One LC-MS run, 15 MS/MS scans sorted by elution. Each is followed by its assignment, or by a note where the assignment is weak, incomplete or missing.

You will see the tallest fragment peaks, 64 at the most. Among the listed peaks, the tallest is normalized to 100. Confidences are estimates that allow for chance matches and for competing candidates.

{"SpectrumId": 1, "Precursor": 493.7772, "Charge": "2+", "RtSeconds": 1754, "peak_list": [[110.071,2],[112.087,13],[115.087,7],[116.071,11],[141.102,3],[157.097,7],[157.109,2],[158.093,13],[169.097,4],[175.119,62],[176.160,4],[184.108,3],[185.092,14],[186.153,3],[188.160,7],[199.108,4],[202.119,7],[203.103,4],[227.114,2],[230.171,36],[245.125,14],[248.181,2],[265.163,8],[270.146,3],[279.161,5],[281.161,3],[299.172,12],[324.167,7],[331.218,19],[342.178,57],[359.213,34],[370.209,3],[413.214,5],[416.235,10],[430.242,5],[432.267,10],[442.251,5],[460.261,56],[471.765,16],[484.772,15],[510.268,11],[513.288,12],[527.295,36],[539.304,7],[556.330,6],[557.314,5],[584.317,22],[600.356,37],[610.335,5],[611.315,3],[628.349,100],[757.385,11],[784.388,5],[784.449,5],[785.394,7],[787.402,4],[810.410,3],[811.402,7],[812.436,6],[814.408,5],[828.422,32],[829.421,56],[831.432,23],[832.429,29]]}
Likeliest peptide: (+229.16)-ETPAPSR
How sure: very likely
Close rivals: nothing close
Matched intensity: 63%
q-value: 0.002
Neutral mass: 985.540 Da
Peptide ends: one end was not made by the enzyme
Stretches of unproven order: P5-S6
Fragment annotation:
| m/z | ion |
|---|---|
| 175.119 | y1 |
| 430.242 | y4 |
| 527.295 | y5 |
| 359.213 | b1 |
| 460.261 | b2 |
| 557.314 | b3 |
| 628.349 | b4 |
| 812.436 | b6 |
| 157.109 | y1-H2O |
| 158.093 | y1-NH3 |
| 245.125 | y2-NH3 |
| 342.178 | y3-NH3 |
| 413.214 | y4-NH3 |
| 510.268 | y5-NH3 |
| 611.315 | y6-NH3 |
| 442.251 | b2-H2O |
| 539.304 | b3-H2O |
| 610.335 | b4-H2O |
| 331.218 | a1 |
| 432.267 | a2 |
| 600.356 | a4 |
| 484.772 | precursor-H2O++ |
| 141.102 | internal PA-CO |
| 157.097 | internal PS-CO |
| 169.097 | internal PA |
| 185.092 | internal PS |
| 199.108 | internal TP |
| 270.146 | internal TPA |
| 112.087 | R-NH3 immonium |
| 230.171 | intact tag |

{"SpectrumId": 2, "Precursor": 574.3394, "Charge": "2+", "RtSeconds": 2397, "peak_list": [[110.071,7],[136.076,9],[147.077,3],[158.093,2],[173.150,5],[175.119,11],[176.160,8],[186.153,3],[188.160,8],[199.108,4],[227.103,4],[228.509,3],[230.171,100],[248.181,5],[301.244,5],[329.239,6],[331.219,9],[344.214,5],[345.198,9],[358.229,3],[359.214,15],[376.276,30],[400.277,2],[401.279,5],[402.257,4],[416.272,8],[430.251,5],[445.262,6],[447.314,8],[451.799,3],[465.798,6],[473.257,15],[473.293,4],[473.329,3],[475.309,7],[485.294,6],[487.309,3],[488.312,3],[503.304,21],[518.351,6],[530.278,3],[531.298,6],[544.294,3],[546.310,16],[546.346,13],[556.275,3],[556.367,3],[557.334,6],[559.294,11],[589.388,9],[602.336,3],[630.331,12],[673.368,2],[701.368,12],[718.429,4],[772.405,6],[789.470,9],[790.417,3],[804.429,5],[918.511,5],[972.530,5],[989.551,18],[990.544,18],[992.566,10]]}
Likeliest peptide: (+229.16)-EAEAAAK(+229.16)
How sure: near certain
Close rivals: nothing close
Matched intensity: 45%
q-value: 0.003
Neutral mass: 1146.664 Da
Peptide ends: one end was not made by the enzyme
Stretches of unproven order: none
Fragment annotation:
| m/z | ion |
|---|---|
| 376.276 | y1 |
| 447.314 | y2 |
| 518.351 | y3 |
| 589.388 | y4 |
| 718.429 | y5 |
| 789.470 | y6 |
| 359.214 | b1 |
| 430.251 | b2 |
| 559.294 | b3 |
| 630.331 | b4 |
| 701.368 | b5 |
| 772.405 | b6 |
| 331.219 | a1 |
| 402.257 | a2 |
| 531.298 | a3 |
| 602.336 | a4 |
| 230.171 | intact tag |

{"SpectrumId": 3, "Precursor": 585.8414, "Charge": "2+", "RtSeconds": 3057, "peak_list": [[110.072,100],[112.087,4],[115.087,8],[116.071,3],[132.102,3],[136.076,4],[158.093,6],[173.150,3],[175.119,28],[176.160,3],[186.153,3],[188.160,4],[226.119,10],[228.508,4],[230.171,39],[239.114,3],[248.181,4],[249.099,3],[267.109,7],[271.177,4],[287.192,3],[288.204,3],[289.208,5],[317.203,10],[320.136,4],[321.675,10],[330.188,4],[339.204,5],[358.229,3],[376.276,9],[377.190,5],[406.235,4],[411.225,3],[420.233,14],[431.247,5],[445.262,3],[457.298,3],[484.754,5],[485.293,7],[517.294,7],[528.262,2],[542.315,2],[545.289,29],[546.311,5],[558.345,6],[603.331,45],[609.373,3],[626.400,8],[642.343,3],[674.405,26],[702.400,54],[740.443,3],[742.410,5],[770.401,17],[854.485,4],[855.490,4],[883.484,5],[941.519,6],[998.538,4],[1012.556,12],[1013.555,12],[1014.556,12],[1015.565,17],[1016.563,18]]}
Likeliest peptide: (+229.16)-SNNPQLLR
How sure: near certain
Close rivals: nothing close
Matched intensity: 30%
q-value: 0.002
Neutral mass: 1169.668 Da
Peptide ends: one end was not made by the enzyme
Stretches of unproven order: none
Fragment annotation:
| m/z | ion |
|---|---|
| 175.119 | y1 |
| 288.204 | y2 |
| 626.400 | y5 |
| 740.443 | y6 |
| 854.485 | y7 |
| 317.203 | b1 |
| 431.247 | b2 |
| 545.289 | b3 |
| 642.343 | b4 |
| 770.401 | b5 |
| 883.484 | b6 |
| 158.093 | y1-NH3 |
| 271.177 | y2-NH3 |
| 609.373 | y5-NH3 |
| 528.262 | b3-NH3 |
| 289.208 | a1 |
| 517.294 | a3 |
| 742.410 | a5 |
| 855.490 | a6 |
| 339.204 | internal PQL |
| 112.087 | R-NH3 immonium |
| 230.171 | intact tag |

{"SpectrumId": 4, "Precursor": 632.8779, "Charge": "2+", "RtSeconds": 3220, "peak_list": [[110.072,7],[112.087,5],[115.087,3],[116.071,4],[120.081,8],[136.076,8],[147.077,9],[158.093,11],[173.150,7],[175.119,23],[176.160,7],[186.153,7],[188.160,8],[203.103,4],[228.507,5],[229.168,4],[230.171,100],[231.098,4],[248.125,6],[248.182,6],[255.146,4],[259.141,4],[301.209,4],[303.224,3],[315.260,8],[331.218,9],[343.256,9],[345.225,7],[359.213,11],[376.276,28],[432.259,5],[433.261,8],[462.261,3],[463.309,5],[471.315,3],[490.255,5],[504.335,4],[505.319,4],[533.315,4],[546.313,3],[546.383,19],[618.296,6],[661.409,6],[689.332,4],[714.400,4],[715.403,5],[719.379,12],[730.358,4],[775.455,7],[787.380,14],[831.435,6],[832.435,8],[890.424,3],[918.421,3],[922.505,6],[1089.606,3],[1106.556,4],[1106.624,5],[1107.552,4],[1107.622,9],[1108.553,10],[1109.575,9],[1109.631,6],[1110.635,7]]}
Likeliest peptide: (+229.16)-LTTNTEK(+229.16)
How sure: long shot
Close rivals: (+229.16)-M(+15.99)GGIREK(+229.16) - long shot
Different peptides fit this precursor.
Neutral mass: 1263.741 Da
Fragment annotation (best match):
| m/z | ion |
|---|---|
| 376.276 | y1 |
| 505.319 | y2 |
| 922.505 | y6 |
| 343.256 | b1 |
| 315.260 | a1 |
| 230.171 | intact tag |

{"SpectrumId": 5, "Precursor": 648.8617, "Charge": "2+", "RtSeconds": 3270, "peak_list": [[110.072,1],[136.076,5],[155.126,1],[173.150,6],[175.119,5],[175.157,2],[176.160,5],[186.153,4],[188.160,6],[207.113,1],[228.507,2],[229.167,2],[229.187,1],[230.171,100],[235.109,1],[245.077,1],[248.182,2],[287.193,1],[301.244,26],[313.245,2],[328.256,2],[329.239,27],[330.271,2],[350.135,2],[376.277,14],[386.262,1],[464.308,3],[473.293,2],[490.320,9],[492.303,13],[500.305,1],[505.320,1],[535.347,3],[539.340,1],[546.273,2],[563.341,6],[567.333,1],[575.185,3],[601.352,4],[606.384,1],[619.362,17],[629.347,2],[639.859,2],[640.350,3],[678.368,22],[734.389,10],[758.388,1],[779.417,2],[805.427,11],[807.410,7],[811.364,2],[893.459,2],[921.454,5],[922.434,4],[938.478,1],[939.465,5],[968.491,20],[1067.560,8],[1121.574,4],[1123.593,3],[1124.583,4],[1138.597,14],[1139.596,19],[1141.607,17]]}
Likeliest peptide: (+229.16)-VYADENK(+229.16)
How sure: near certain
Close rivals: nothing close
Matched intensity: 69%
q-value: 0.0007
Neutral mass: 1295.709 Da
Peptide ends: one end was not made by the enzyme
Stretches of unproven order: none
Fragment annotation:
| m/z | ion |
|---|---|
| 376.277 | y1 |
| 490.320 | y2 |
| 619.362 | y3 |
| 734.389 | y4 |
| 805.427 | y5 |
| 968.491 | y6 |
| 329.239 | b1 |
| 492.303 | b2 |
| 563.341 | b3 |
| 678.368 | b4 |
| 807.410 | b5 |
| 921.454 | b6 |
| 473.293 | y2-NH3 |
| 601.352 | y3-H2O |
| 301.244 | a1 |
| 464.308 | a2 |
| 535.347 | a3 |
| 779.417 | a5 |
| 893.459 | a6 |
| 639.859 | precursor-H2O++ |
| 640.350 | precursor-NH3++ |
| 207.113 | internal YA-CO |
| 235.109 | internal YA |
| 245.077 | internal DE |
| 350.135 | internal YAD |
| 136.076 | Y immonium |
| 230.171 | intact tag |

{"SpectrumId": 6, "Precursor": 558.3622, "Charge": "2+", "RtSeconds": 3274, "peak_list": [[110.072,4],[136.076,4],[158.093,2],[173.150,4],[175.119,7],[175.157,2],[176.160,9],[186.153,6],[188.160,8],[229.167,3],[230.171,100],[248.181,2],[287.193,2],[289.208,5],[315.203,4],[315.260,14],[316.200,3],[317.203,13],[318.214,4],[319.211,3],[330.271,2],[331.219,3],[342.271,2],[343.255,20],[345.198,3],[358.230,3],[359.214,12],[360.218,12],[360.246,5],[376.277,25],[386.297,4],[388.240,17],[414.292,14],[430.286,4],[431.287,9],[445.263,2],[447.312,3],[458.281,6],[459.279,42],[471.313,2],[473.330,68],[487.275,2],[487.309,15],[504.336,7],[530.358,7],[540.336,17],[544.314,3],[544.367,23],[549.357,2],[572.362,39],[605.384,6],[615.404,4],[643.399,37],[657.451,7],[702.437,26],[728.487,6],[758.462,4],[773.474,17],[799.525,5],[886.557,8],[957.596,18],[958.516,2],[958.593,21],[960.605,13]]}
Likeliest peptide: (+229.16)-SAALAPK(+229.16)
How sure: near certain
Close rivals: nothing close
Matched intensity: 55%
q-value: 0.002
Neutral mass: 1114.710 Da
Peptide ends: one end was not made by the enzyme
Stretches of unproven order: none
Fragment annotation:
| m/z | ion |
|---|---|
| 376.277 | y1 |
| 473.330 | y2 |
| 544.367 | y3 |
| 657.451 | y4 |
| 728.487 | y5 |
| 799.525 | y6 |
| 317.203 | b1 |
| 388.240 | b2 |
| 459.279 | b3 |
| 572.362 | b4 |
| 643.399 | b5 |
| 289.208 | a1 |
| 360.246 | a2 |
| 431.287 | a3 |
| 615.404 | a5 |
| 549.357 | precursor-H2O++ |
| 230.171 | intact tag |

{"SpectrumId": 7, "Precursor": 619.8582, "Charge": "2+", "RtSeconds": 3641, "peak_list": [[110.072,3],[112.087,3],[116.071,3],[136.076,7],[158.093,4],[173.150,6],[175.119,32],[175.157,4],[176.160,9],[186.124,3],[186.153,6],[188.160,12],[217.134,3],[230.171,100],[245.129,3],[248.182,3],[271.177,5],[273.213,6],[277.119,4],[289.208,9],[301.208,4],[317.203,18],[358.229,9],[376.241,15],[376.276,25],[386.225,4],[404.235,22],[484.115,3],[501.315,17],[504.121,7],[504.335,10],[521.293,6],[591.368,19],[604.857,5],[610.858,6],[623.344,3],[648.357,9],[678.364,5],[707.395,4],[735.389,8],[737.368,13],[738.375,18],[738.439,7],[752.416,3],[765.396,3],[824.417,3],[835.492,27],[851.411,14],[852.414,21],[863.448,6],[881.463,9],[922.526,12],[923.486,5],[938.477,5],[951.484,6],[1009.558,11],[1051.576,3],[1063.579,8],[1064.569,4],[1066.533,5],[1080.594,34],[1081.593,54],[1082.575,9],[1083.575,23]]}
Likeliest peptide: (+229.16)-SSPFSQK(+229.16)
How sure: near certain
Close rivals: nothing close
Matched intensity: 41%
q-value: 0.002
Neutral mass: 1237.702 Da
Peptide ends: one end was not made by the enzyme
Stretches of unproven order: none
Fragment annotation:
| m/z | ion |
|---|---|
| 376.276 | y1 |
| 504.335 | y2 |
| 591.368 | y3 |
| 738.439 | y4 |
| 835.492 | y5 |
| 922.526 | y6 |
| 317.203 | b1 |
| 404.235 | b2 |
| 648.357 | b4 |
| 735.389 | b5 |
| 863.448 | b6 |
| 386.225 | b2-H2O |
| 289.208 | a1 |
| 376.241 | a2 |
| 707.395 | a5 |
| 610.858 | precursor-H2O++ |
| 230.171 | intact tag |

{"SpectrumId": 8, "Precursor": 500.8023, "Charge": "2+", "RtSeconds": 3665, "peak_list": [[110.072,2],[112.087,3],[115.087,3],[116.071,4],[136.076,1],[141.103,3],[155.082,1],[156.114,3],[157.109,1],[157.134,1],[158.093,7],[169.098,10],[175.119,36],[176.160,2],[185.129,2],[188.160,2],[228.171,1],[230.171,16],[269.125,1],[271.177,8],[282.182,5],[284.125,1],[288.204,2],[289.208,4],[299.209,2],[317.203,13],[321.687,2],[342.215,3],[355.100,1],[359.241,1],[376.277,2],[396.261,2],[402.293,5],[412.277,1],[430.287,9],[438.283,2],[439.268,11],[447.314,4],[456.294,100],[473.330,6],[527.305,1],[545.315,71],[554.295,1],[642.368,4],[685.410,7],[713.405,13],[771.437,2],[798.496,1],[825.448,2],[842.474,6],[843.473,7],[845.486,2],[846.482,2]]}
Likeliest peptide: (+229.16)-SIDPALR
How sure: near certain
Close rivals: nothing close
Matched intensity: 85%
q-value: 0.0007
Neutral mass: 999.590 Da
Peptide ends: one end was not made by the enzyme
Stretches of unproven order: none
Fragment annotation:
| m/z | ion |
|---|---|
| 175.119 | y1 |
| 288.204 | y2 |
| 359.241 | y3 |
| 456.294 | y4 |
| 317.203 | b1 |
| 430.287 | b2 |
| 545.315 | b3 |
| 642.368 | b4 |
| 713.405 | b5 |
| 157.109 | y1-H2O |
| 158.093 | y1-NH3 |
| 271.177 | y2-NH3 |
| 342.215 | y3-NH3 |
| 438.283 | y4-H2O |
| 439.268 | y4-NH3 |
| 554.295 | y5-NH3 |
| 412.277 | b2-H2O |
| 527.305 | b3-H2O |
| 289.208 | a1 |
| 402.293 | a2 |
| 685.410 | a5 |
| 141.103 | internal PA-CO |
| 157.134 | internal AL-CO |
| 169.098 | internal PA |
| 185.129 | internal AL |
| 282.182 | internal PAL |
| 284.125 | internal DPA |
| 112.087 | R-NH3 immonium |
| 230.171 | intact tag |

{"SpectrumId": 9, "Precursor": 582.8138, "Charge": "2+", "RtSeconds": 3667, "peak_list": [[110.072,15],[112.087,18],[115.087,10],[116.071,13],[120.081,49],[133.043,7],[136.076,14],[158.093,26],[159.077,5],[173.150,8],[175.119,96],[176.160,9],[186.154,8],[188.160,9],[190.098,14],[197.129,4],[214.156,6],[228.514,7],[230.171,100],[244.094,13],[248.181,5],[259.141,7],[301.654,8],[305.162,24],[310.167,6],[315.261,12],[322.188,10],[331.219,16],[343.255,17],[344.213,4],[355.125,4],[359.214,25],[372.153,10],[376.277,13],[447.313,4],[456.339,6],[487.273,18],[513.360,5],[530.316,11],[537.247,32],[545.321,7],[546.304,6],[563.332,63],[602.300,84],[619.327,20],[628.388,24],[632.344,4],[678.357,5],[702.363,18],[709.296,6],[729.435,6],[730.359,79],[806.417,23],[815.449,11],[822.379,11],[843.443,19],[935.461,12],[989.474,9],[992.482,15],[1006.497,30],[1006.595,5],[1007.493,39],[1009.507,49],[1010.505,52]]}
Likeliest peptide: (+229.16)-EQDQIFR
How sure: near certain
Close rivals: nothing close
Matched intensity: 57%
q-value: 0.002
Neutral mass: 1163.613 Da
Peptide ends: one end was not made by the enzyme
Stretches of unproven order: none
Fragment annotation:
| m/z | ion |
|---|---|
| 175.119 | y1 |
| 322.188 | y2 |
| 563.332 | y4 |
| 678.357 | y5 |
| 806.417 | y6 |
| 359.214 | b1 |
| 487.273 | b2 |
| 602.300 | b3 |
| 730.359 | b4 |
| 843.443 | b5 |
| 158.093 | y1-NH3 |
| 305.162 | y2-NH3 |
| 545.321 | y4-H2O |
| 546.304 | y4-NH3 |
| 331.219 | a1 |
| 702.363 | a4 |
| 815.449 | a5 |
| 244.094 | internal QD |
| 372.153 | internal QDQ |
| 112.087 | R-NH3 immonium |
| 120.081 | F immonium |
| 230.171 | intact tag |

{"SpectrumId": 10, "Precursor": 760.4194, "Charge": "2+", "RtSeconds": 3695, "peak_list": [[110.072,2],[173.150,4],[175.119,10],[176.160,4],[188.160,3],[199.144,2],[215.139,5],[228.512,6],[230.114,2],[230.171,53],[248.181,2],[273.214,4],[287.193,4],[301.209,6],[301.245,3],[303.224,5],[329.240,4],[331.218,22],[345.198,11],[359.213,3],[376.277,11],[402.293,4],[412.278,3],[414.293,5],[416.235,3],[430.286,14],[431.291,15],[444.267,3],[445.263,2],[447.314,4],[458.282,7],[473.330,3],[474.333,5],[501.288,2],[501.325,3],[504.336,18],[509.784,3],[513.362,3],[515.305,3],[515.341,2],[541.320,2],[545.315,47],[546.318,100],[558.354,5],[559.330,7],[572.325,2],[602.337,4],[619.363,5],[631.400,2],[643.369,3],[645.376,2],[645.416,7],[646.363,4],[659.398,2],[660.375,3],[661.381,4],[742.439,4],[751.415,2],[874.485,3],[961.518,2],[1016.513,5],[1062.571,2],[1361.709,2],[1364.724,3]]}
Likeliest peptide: (+229.16)-DLTSPSAN(+0.98)GAK(+229.16)
How sure: near certain
Close rivals: nothing close
Matched intensity: 32%
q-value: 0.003
Neutral mass: 1518.824 Da
Stretches of unproven order: P5-A7
Fragment annotation:
| m/z | ion |
|---|---|
| 376.277 | y1 |
| 447.314 | y2 |
| 504.336 | y3 |
| 619.363 | y4 |
| 874.485 | y7 |
| 961.518 | y8 |
| 1062.571 | y9 |
| 345.198 | b1 |
| 458.282 | b2 |
| 559.330 | b3 |
| 646.363 | b4 |
| 1016.513 | b8 |
| 602.337 | y4-NH3 |
| 541.320 | b3-H2O |
| 430.286 | a2 |
| 751.415 | precursor-H2O++ |
| 230.171 | intact tag |

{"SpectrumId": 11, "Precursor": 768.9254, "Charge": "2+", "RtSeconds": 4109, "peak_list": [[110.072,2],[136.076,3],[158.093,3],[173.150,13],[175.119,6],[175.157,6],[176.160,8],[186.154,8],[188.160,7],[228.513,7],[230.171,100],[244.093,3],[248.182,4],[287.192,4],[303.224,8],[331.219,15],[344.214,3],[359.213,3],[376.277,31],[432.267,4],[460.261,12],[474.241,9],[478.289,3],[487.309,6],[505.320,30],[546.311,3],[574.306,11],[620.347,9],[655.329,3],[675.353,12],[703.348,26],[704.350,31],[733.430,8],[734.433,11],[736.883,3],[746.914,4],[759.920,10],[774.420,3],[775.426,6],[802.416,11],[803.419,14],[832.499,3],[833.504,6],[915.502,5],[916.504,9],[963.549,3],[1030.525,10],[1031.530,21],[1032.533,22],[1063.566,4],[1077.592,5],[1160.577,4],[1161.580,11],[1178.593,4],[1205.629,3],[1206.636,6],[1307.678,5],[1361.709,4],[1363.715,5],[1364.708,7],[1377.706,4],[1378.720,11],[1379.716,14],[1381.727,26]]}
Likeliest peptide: (+229.16)-TENEVLDEK(+229.16) with an M+2 precursor
How sure: near certain
Close rivals: nothing close
Matched intensity: 65%
Neutral mass: 1535.836 Da (M+2 peak)
Stretches of unproven order: none
Fragment annotation:
| m/z | ion |
|---|---|
| 376.277 | y1 |
| 505.320 | y2 |
| 620.347 | y3 |
| 733.430 | y4 |
| 832.499 | y5 |
| 331.219 | b1 |
| 460.261 | b2 |
| 574.306 | b3 |
| 703.348 | b4 |
| 802.416 | b5 |
| 915.502 | b6 |
| 1030.525 | b7 |
| 487.309 | y2-H2O |
| 303.224 | a1 |
| 432.267 | a2 |
| 546.311 | a3 |
| 675.353 | a4 |
| 774.420 | a5 |
| 230.171 | intact tag |
| 704.350 | b4 M+1 |
| 734.433 | y4 M+1 |
| 775.426 | a5 M+1 |
| 803.419 | b5 M+1 |
| 833.504 | y5 M+1 |
| 916.504 | b6 M+1 |
| 1031.530 | b7 M+1 |
| 1032.533 | b7 M+2 |

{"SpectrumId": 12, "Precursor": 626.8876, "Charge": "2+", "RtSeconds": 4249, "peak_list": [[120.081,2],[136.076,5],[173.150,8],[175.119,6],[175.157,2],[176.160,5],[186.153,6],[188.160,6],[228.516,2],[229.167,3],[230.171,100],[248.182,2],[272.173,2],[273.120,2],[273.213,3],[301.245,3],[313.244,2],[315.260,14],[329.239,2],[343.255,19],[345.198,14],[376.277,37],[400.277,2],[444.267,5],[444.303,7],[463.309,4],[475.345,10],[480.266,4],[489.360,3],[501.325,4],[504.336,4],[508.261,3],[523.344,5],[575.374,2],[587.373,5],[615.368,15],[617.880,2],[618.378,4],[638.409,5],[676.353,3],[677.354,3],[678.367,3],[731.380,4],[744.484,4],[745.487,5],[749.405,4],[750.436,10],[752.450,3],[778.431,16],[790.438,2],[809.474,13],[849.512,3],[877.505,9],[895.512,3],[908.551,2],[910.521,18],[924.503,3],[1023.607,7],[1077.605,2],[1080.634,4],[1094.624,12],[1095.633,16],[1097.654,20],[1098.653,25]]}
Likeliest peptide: (+229.16)-LTGNYVK(+229.16)
How sure: near certain
Close rivals: nothing close
Matched intensity: 57%
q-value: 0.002
Neutral mass: 1251.761 Da
Peptide ends: one end was not made by the enzyme
Stretches of unproven order: none
Fragment annotation:
| m/z | ion |
|---|---|
| 376.277 | y1 |
| 475.345 | y2 |
| 638.409 | y3 |
| 752.450 | y4 |
| 809.474 | y5 |
| 910.521 | y6 |
| 343.255 | b1 |
| 444.303 | b2 |
| 501.325 | b3 |
| 615.368 | b4 |
| 778.431 | b5 |
| 877.505 | b6 |
| 315.260 | a1 |
| 587.373 | a4 |
| 750.436 | a5 |
| 617.880 | precursor-H2O++ |
| 618.378 | precursor-NH3++ |
| 273.120 | internal TGN |
| 136.076 | Y immonium |
| 230.171 | intact tag |

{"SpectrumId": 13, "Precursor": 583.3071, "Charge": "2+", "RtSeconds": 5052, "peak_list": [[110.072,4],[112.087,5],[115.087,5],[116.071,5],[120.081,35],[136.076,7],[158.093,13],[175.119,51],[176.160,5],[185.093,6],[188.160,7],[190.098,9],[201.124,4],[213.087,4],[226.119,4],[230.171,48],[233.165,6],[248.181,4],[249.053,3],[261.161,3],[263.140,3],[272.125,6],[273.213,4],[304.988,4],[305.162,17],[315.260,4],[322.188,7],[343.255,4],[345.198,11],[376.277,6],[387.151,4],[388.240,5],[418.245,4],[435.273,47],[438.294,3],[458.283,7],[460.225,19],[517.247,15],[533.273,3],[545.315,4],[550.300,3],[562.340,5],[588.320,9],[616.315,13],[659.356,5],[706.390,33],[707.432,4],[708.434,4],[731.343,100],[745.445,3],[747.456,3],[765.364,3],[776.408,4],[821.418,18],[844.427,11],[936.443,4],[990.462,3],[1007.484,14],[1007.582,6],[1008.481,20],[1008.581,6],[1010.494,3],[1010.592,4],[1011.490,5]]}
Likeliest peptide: (+229.16)-DN(+0.98)GVDIFR
How sure: near certain
Close rivals: nothing close
Matched intensity: 70%
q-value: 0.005
Neutral mass: 1164.600 Da
Stretches of unproven order: none
Fragment annotation:
| m/z | ion |
|---|---|
| 175.119 | y1 |
| 322.188 | y2 |
| 435.273 | y3 |
| 550.300 | y4 |
| 706.390 | y6 |
| 821.418 | y7 |
| 345.198 | b1 |
| 460.225 | b2 |
| 517.247 | b3 |
| 616.315 | b4 |
| 731.343 | b5 |
| 844.427 | b6 |
| 158.093 | y1-NH3 |
| 305.162 | y2-NH3 |
| 418.245 | y3-NH3 |
| 533.273 | y4-NH3 |
| 588.320 | a4 |
| 233.165 | internal IF-CO |
| 261.161 | internal IF |
| 272.125 | internal N(+0.98)GV |
| 387.151 | internal N(+0.98)GVD |
| 112.087 | R-NH3 immonium |
| 120.081 | F immonium |
| 230.171 | intact tag |

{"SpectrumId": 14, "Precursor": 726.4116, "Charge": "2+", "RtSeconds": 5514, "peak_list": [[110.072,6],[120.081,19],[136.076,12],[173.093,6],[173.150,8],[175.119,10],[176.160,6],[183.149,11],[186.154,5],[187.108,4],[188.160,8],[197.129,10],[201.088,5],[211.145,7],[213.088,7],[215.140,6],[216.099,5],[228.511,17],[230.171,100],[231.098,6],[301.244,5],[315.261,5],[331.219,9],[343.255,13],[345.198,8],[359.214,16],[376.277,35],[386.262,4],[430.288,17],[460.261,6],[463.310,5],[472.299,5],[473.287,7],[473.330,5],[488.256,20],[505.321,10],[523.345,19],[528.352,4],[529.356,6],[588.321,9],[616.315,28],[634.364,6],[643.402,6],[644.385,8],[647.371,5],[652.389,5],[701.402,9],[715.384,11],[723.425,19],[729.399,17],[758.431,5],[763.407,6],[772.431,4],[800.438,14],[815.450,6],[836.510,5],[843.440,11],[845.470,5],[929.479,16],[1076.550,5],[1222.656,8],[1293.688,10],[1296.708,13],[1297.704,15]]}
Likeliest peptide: (+229.16)-EEQIAEFK(+229.16)
How sure: near certain
Close rivals: nothing close
Matched intensity: 50%
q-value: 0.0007
Neutral mass: 1450.809 Da
Peptide ends: one end was not made by the enzyme
Stretches of unproven order: none
Fragment annotation:
| m/z | ion |
|---|---|
| 376.277 | y1 |
| 523.345 | y2 |
| 652.389 | y3 |
| 723.425 | y4 |
| 836.510 | y5 |
| 359.214 | b1 |
| 488.256 | b2 |
| 616.315 | b3 |
| 729.399 | b4 |
| 800.438 | b5 |
| 929.479 | b6 |
| 1076.550 | b7 |
| 331.219 | a1 |
| 460.261 | a2 |
| 588.321 | a3 |
| 701.402 | a4 |
| 120.081 | F immonium |
| 230.171 | intact tag |

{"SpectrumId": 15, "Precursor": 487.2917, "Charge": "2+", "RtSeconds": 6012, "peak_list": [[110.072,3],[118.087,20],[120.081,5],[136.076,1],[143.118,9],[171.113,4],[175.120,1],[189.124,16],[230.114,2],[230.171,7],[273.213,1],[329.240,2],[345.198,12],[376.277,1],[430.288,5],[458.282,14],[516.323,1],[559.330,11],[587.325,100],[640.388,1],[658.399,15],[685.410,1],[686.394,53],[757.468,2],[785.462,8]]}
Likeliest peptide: (+229.16)-DIEVVAV
How sure: near certain
Close rivals: nothing close
Matched intensity: 90%
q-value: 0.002
Neutral mass: 972.569 Da
Peptide ends: one end was not made by the enzyme
Stretches of unproven order: none
Fragment annotation:
| m/z | ion |
|---|---|
| 118.087 | y1 |
| 189.124 | y2 |
| 345.198 | b1 |
| 458.282 | b2 |
| 587.325 | b3 |
| 686.394 | b4 |
| 785.462 | b5 |
| 171.113 | y2-H2O |
| 430.288 | a2 |
| 559.330 | a3 |
| 658.399 | a4 |
| 757.468 | a5 |
| 230.171 | intact tag |

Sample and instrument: The sample was sourced from Saccharomyces cerevisiae. Conditions of this sample: strain: BY4743 (diploid); material: isolated nuclei. The proteins underwent trypsin digestion. The experiment used Q Exactive as its mass spectrometer.